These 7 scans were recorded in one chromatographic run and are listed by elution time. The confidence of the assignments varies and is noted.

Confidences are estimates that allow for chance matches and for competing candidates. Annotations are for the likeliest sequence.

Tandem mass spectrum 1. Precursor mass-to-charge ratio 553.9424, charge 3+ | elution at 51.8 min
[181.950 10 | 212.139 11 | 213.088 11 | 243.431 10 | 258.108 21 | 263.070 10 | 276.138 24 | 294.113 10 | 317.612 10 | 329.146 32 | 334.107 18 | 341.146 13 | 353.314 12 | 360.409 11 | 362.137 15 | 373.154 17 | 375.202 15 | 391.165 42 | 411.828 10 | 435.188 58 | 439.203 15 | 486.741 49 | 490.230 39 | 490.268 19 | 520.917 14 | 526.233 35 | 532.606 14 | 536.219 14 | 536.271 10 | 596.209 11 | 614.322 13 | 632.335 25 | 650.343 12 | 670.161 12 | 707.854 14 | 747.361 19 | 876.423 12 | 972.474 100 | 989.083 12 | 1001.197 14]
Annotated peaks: 258.108 (DAA internal); 329.146 (DAAA internal); 334.107 (M[Oxidation]DA internal); 341.146 (PQD internal); 362.137 (b3); 375.202 (y3); 486.741 (y8++); 520.917 (y14+++); 532.606 (precursor-CH4SO+++); 614.322 (y11++); 632.335 (y5); 747.361 (y6); 972.474 (y8)
Top hit: VM[Oxidation]DAAALPQDKEAER (0.90)

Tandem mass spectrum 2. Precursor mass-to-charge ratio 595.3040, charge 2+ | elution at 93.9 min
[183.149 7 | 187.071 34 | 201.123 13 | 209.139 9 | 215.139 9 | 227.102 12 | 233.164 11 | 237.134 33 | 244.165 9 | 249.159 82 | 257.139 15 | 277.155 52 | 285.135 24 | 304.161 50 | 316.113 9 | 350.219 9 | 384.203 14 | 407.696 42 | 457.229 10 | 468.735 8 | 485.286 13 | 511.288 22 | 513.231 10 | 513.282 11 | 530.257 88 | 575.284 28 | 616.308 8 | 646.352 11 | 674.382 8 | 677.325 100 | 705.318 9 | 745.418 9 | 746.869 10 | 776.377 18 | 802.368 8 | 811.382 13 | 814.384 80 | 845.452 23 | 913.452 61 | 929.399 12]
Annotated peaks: 209.139 (VH-CO internal); 227.102 (PE internal); 237.134 (VH internal); 249.159 (a2); 257.139 (HF-CO internal); 277.155 (b2); 285.135 (HF internal); 304.161 (y2); 350.219 (IVH internal); 384.203 (VHF internal); 407.696 (y6++); 457.229 (y7++); 485.286 (a4); 513.231 (y4-NH3); 513.282 (b4); 530.257 (y4); 677.325 (y5); 814.384 (y6); 913.452 (y7)
Top hit: YIVHFPEER (0.99)

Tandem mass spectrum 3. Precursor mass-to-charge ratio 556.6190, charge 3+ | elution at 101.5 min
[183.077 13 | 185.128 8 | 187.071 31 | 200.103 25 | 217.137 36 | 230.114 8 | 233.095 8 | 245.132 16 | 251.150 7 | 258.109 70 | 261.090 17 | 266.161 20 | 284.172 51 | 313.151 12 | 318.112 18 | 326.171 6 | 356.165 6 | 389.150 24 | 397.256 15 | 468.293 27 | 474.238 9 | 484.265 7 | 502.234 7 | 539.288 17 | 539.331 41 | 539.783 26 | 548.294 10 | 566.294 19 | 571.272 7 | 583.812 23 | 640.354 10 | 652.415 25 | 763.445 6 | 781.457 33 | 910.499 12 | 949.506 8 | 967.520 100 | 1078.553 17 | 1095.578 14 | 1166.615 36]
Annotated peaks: 185.128 (IA internal); 187.071 (GE internal); 200.103 (AQ internal); 217.137 (MI-CO internal); 230.114 (a3); 233.095 (EM-CO internal); 245.132 (MI internal); 251.150 (IH internal); 258.109 (b3); 261.090 (EM internal); 266.161 (y2-H2O); 284.172 (y2); 318.112 (GEM internal); 389.150 (b4); 397.256 (y3); 468.293 (y4); 474.238 (a5); 484.265 (y9++); 502.234 (b5); 539.288 (y10-H2O++); 539.331 (y5); 539.783 (y10-NH3++); 548.294 (y10++); 583.812 (y11++); 640.354 (y12++); 652.415 (y6); 763.445 (y7-H2O); 781.457 (y7); 910.499 (y8); 949.506 (y9-H2O); 967.520 (y9); 1078.553 (y10-NH3); 1095.578 (y10); 1166.615 (y11)
Top hit: AGEMIAQGEELAAIHK (0.99)

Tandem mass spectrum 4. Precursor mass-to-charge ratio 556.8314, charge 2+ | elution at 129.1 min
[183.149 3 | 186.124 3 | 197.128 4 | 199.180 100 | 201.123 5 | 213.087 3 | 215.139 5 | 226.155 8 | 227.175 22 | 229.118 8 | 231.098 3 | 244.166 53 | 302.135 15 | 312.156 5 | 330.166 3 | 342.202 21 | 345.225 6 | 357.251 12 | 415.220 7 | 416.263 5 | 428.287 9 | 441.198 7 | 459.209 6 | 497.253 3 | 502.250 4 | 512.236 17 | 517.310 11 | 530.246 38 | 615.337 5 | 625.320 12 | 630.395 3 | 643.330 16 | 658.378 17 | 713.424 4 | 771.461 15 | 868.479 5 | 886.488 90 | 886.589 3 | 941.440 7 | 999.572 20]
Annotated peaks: 197.128 (LT-H2O internal); 199.180 (a2); 201.123 (ID-CO internal); 213.087 (TE-H2O internal); 215.139 (LT internal); 226.155 (y2-H2O); 227.175 (b2); 229.118 (ID internal); 231.098 (TE internal); 244.166 (y2); 302.135 (TEA internal); 312.156 (DLT-H2O internal); 330.166 (DLT internal); 342.202 (b3); 357.251 (y3); 415.220 (LTEA internal); 428.287 (y4); 459.209 (DLTE internal); 658.378 (y6); 771.461 (y7); 868.479 (y8-H2O); 886.488 (y8); 999.572 (y9)
Top hit: IIDLTEALPK (0.99)

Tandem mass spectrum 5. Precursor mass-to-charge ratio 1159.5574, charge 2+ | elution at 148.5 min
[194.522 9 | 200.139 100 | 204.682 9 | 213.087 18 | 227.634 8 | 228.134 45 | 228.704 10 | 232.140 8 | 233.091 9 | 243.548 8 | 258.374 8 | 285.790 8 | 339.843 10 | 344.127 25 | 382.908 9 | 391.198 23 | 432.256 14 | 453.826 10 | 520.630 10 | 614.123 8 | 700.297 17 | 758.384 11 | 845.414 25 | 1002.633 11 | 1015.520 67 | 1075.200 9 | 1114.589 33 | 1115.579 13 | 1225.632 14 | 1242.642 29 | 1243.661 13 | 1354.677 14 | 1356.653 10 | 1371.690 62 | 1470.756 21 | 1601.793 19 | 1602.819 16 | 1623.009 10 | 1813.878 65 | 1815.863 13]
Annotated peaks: 200.139 (a2); 213.087 (PD internal); 228.134 (b2); 232.140 (y2); 344.127 (PDM internal); 391.198 (b3); 432.256 (y4); 700.297 (b6-NH3); 758.384 (y6); 845.414 (y7); 1015.520 (y9); 1114.589 (y10); 1242.642 (y11); 1371.690 (y12); 1470.756 (y13); 1601.793 (y14); 1813.878 (y16)
Top hit: NIYNPDMVEQVGISYYSIGR (0.99)

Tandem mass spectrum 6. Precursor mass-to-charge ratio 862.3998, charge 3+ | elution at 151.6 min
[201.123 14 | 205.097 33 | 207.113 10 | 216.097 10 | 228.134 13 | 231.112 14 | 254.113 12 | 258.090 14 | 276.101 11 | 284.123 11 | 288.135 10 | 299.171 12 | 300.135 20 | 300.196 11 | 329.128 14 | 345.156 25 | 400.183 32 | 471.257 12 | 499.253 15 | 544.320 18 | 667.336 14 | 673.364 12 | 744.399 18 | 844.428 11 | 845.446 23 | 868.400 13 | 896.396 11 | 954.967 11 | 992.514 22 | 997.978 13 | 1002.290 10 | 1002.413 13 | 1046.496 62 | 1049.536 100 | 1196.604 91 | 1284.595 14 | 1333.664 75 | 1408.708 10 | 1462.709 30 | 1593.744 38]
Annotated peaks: 205.097 (b2); 216.097 (SQ internal); 228.134 (QV internal); 258.090 (GMS-H2O internal); 276.101 (GMS internal); 299.171 (NIA internal); 400.183 (PSSQ internal); 499.253 (PSSQV internal); 544.320 (y5); 667.336 (y12++); 673.364 (y6); 744.399 (y7); 845.446 (y8); 992.514 (y9); 997.978 (y18++); 1046.496 (y19++); 1049.536 (y10); 1196.604 (y11); 1333.664 (y12); 1462.709 (y13); 1593.744 (y14)
Top hit: FGMSAPSSQVMEHFGFTAENIAAR (0.99)

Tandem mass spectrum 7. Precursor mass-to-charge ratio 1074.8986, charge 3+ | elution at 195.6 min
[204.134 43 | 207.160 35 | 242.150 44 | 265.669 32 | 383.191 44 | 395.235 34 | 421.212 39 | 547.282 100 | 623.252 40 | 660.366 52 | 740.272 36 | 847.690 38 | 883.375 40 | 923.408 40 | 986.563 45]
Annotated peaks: 204.134 (y2); 242.150 (b3); 383.191 (PVAD internal); 547.282 (y6); 660.366 (y7); 986.563 (y10)
Top hit: AGIMPGGLITAINGSPVADWSEVVNIISANAGK (0.60)

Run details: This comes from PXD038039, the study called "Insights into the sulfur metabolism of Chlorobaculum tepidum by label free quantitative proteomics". Derived from Chlorobaculum tepidum TLS. The digestion used trypsin. Fragmentation technique: HCD.